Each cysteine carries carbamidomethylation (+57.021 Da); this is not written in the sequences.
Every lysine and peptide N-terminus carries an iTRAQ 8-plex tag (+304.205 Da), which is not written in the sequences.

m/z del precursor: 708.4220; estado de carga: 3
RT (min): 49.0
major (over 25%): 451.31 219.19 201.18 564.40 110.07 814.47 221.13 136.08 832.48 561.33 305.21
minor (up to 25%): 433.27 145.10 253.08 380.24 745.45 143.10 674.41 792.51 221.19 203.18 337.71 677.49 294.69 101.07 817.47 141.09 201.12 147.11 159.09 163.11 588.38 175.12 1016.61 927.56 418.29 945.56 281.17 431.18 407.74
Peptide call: QQLASIAN(+0.98)SLDILK (0.80); QQLASIANSLDILK via the M+1 peak (0.15)
Source protein: chitin synthase (C7M84_016262, A0A423SNI8) | Location: 1079-1092 | Taxon: Penaeus vannamei | Measured neutral mass: 2122.244 Da
Peak assignments for the leading candidate:
Q immonium	101.07
int. SI	201.12
int. N(+0.98)SLD	431.18
b1	433.27
y1	451.31
b2	561.33
y2	564.40
b3	674.41
y3	677.49
b4	745.45
y4	792.51
b5-18	814.47
b5	832.48
b6-18	927.56
b6	945.56
b7	1016.61

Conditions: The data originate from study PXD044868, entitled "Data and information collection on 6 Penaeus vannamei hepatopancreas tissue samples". Organism of origin: Penaeus vannamei. Digestion enzyme: trypsin. Run on Q Exactive HF.